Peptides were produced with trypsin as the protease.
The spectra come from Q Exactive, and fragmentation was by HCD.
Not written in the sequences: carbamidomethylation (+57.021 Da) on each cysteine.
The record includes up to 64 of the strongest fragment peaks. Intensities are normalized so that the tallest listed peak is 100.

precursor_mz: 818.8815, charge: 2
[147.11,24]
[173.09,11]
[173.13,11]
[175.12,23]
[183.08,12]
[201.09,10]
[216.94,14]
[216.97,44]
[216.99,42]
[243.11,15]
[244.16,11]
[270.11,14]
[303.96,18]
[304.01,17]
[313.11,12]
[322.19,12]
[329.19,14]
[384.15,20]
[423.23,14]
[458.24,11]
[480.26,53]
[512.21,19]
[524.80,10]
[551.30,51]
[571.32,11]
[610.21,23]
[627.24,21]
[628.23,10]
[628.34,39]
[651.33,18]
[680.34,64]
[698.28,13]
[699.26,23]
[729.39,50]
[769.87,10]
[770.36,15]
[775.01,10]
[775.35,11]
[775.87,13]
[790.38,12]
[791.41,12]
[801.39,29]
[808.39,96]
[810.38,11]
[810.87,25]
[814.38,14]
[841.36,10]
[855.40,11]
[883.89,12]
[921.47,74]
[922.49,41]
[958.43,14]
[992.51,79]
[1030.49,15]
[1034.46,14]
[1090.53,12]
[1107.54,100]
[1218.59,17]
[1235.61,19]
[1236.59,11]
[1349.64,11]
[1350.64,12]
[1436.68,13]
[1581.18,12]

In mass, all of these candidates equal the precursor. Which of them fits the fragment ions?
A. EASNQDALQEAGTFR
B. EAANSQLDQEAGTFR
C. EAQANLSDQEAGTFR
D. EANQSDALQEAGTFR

A fits best. The b and y ion matches total 14 for A, 9 for B, 9 for C and 12 for D.

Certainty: 0.99
Fragment ions:
y1+	175.12
y2+	322.19
y3+	423.23
y4+	480.26
y5+	551.30
y6+	680.34
y7+	808.39
y8+	921.47
y9+	992.51
y10+	1107.54
y11+	1235.61
y12+	1349.64
y13+	1436.68
b2+	201.09
y7-H2O+	790.38
y10-NH3+	1090.53
y11-NH3+	1218.59
b2-H2O+	183.08
b3-H2O+	270.11
b4-H2O+	384.15
b5-H2O+	512.21
b6-H2O+	627.24
b6-NH3+	628.23
b7-H2O+	698.28
b7-NH3+	699.26
a2+	173.09
precursor-NH3++	810.38
int NQ	243.11
y12+ iso1	1350.64